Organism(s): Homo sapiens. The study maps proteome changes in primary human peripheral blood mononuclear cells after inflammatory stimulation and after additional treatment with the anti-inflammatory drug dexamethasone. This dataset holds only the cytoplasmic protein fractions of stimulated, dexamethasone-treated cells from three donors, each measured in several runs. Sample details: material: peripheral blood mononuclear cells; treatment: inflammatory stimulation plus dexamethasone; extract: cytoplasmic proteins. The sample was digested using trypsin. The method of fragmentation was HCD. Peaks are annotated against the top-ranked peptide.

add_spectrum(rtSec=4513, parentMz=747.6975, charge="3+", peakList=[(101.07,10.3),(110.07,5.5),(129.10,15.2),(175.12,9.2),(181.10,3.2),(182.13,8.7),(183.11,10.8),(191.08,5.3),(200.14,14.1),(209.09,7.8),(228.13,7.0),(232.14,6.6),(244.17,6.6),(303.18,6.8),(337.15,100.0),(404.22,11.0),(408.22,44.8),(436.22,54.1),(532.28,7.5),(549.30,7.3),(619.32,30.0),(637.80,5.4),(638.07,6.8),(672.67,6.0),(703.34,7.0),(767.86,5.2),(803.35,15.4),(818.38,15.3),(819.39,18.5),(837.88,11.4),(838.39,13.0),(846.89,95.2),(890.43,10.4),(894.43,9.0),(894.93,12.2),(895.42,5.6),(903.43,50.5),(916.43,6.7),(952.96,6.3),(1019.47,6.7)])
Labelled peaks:
175.12 → y1
232.14 → y2
303.18 → y3
404.22 → y4
532.28 → y5
619.32 → y6
819.39 → y8
890.43 → y9
1019.47 → y10
703.34 → y13(2+)
767.86 → y14(2+)
818.38 → y15(2+)
846.89 → y16(2+)
903.43 → y17(2+)
952.96 → y18(2+)
209.09 → b2
337.15 → b3
436.22 → b4
549.30 → b5
837.88 → y16-H2O(2+)
894.43 → y17-H2O(2+)
191.08 → b2-H2O
181.10 → a2
408.22 → a4
200.14 → int(QV-CO)
228.13 → int(QV)
101.07 → imm(Q)
838.39 → y16-H2O(2+) isotope
894.93 → y17-H2O(2+) isotope
Likeliest peptide: (-17.03)-QPQVLGTERTEEAAESQTAGR
Confidence in the match: very strong, 99%
Formula: C91H149N29O37
Mass error: +1.7 ppm
Explained intensity: 86%
Bond coverage: 16 of 20
Source protein: Apolipoprotein B receptor (APOBR, Q0VD83)
Precursor neutral mass: 2240.071 Da
Order taken from the database: Q1-P2, R9-E11, A14-E15